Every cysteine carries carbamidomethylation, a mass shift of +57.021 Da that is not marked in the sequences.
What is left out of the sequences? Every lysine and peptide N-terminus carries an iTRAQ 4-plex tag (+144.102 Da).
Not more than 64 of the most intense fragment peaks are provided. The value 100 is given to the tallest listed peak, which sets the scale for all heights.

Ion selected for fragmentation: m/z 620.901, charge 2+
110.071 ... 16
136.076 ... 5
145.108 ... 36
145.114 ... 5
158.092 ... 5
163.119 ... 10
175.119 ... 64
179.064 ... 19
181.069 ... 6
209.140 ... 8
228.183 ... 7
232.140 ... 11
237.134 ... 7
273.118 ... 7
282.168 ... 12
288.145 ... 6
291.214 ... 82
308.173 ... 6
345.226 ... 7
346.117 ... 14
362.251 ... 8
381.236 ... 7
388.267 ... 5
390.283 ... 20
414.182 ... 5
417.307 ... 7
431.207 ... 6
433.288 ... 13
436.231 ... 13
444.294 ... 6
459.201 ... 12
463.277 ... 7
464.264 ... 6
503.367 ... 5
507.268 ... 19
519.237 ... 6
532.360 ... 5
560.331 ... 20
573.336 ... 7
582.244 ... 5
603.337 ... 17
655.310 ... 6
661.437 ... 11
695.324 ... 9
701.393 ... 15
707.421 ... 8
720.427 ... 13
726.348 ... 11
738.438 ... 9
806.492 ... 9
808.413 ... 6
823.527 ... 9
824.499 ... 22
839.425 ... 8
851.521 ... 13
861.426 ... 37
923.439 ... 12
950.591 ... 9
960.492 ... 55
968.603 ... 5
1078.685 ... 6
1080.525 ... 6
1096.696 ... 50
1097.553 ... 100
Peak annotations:
- 136.08: imm Y
- 145.11: whole tag
- 291.21: y1
- 390.28: y2
- 417.31: b1
- 503.37: y3
- 661.44: y5
- 720.43: b4-H2O
- 738.44: b4
- 806.49: y6-H2O
- 823.53: a5
- 824.50: y6
- 851.52: b5
- 950.59: b6
Peptide: KYGTLVK, probability 99%
Formula: C50[13C]9H101N12[15N]3O13
Taxon: Mus musculus

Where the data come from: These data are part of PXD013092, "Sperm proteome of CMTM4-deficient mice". The biological source of the sample is Mus musculus. Protease: trypsin. The measurements were made on Q Exactive.